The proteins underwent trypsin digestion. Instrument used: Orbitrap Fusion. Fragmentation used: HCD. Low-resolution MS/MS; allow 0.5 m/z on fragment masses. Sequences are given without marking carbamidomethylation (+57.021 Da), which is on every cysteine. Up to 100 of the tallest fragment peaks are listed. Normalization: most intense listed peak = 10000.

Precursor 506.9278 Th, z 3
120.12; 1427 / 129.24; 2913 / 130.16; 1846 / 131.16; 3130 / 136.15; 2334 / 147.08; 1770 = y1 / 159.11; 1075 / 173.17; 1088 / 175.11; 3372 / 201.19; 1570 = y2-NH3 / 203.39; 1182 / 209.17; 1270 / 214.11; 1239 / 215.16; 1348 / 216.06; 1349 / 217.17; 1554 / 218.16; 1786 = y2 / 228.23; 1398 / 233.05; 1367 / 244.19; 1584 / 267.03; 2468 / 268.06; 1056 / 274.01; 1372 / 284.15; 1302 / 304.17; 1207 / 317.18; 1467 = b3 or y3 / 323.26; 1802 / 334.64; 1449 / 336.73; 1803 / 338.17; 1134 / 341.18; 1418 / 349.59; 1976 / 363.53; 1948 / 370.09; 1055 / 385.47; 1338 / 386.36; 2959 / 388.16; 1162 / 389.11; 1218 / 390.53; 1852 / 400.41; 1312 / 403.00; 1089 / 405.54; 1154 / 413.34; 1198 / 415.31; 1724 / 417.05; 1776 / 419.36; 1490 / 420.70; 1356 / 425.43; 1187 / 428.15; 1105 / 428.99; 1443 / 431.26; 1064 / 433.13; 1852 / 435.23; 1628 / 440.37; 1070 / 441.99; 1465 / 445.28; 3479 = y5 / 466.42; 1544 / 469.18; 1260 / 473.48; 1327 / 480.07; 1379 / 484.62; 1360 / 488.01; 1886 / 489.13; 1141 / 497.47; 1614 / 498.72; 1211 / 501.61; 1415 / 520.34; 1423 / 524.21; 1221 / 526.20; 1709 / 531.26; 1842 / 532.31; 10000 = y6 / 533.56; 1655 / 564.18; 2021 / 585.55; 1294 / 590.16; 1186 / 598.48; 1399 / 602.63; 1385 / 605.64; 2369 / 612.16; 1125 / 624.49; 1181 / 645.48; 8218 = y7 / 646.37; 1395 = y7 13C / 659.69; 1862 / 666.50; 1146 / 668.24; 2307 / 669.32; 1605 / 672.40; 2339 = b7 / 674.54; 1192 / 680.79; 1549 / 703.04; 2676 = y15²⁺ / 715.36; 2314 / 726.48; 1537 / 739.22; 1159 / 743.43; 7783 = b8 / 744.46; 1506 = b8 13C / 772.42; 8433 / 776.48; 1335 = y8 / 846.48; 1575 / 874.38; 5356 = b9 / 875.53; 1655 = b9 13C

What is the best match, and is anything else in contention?
NSDRAAGAMLSGAVAK - confident, 99%

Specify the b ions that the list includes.
b7, b8 and b9.

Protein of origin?
Glutamate synthase [NADPH] large chain (gltB, A0AAX3WCW4), residues 1303 to 1318 (not unique: other genes encoding it, 1).